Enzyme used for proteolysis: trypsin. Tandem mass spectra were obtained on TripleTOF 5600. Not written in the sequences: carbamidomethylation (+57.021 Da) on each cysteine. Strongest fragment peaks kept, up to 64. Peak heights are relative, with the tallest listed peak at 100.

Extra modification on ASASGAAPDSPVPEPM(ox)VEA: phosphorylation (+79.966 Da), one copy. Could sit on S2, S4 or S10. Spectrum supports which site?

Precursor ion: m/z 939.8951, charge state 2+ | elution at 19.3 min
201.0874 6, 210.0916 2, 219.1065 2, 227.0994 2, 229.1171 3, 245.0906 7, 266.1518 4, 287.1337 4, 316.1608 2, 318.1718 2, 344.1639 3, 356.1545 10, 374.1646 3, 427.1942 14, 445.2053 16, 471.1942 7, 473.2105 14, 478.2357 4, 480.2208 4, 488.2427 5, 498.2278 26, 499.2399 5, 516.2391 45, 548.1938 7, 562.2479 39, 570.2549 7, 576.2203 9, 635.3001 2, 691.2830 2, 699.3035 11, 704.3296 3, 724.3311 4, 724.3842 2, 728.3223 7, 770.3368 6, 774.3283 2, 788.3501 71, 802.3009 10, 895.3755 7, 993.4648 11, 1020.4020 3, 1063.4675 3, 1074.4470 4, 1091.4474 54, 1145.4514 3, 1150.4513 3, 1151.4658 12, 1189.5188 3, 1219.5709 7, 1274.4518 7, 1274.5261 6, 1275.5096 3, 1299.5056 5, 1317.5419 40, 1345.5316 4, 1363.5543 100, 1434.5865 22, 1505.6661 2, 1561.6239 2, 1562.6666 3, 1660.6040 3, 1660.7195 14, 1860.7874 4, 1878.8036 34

The location is S10: ASASGAAPDS(ph)PVPEPM(ox)VEA. Modification at S10 explains b7 at 516.2391, y12 at 1363.5543 and y13 at 1434.5865; modification at S4 does not. On the basis of b7 at 516.2391, y12 at 1363.5543 and y13 at 1434.5865, the site that fits is S10, not S2.

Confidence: near certain
What each peak is: {"1363.5543": "y12", "788.3501": "y7", "1091.4474": "b12", "516.2391": "b7", "1317.5419": "b14", "562.2479": "y5", "498.2278": "b7-H2O", "1434.5865": "y13", "445.2053": "b6", "427.1942": "b6-H2O", "473.2105": "int. EPM(ox)V", "1660.7195": "b17", "1151.4658": "y10", "993.4648": "b12-H3PO4", "699.3035": "int. PEPM(ox)VE", "356.1545": "b5-H2O", "471.1942": "int. PEPM(ox)", "728.3223": "b9", "1219.5709": "b14-H3PO4", "201.0874": "y2-H2O", "770.3368": "y7-H2O", "1299.5056": "b14-H2O", "1345.5316": "y12-H2O", "287.1337": "int. ASGA", "229.1171": "int. VE", "344.1639": "int. PM(ox)V", "374.1646": "b5", "1562.6666": "y15", "1561.6239": "b16", "318.1718": "y3", "691.2830": "y6"}